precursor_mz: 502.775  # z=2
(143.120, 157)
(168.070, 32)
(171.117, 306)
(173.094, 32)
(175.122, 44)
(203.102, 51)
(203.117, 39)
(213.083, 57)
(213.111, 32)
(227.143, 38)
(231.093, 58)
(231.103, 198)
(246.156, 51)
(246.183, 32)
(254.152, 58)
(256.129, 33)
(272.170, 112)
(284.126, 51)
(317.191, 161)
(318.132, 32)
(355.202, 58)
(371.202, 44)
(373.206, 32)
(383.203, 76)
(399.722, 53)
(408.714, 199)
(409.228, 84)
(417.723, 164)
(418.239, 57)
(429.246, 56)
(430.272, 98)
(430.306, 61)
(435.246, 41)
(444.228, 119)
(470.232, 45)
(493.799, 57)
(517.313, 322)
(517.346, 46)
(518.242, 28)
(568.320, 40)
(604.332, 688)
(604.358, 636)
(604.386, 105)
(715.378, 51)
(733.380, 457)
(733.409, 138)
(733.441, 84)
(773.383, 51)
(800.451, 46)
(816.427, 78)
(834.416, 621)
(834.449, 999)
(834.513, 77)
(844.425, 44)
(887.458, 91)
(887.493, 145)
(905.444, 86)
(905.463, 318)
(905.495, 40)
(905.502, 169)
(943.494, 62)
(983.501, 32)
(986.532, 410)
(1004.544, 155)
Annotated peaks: y1 +R 175.122 | y2 +A 246.156 | y3 +A 317.191 | y4 +L 430.272 | y5 +S 517.313 | y6 +S 604.332 | y7 +E 733.380 | y8 +T 834.416 | y8 2+ 417.723 | y9 +A 905.463 | b2 +VA 171.117 | b3 +T 272.170 | y7-H2O 715.378 | y8-H2O 816.427 | y8-H2O 2+ 408.714 | y9-H2O 887.458 | y9-H2O 2+ 444.228 | b3-H2O 254.152 | b4-H2O 383.203 | b5-H2O 470.232 | a2 143.120 | precursor 1004.544 | AT internal 173.094 | TE-CO internal 203.102 | TE-H2O internal 213.083 | TE internal 231.093 | TES internal 318.132
Rank 1: VATESSLAAR
Certainty: firm
Molecular formula: C41H73N13O16
Monoisotopic mass: 1003.5298 Da
Cleavages seen: 9 of 9

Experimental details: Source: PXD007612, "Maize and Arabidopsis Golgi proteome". Species listed for the study: Arabidopsis thaliana and Zea mays. The digest was prepared with trypsin. Instrument | TripleTOF 5600.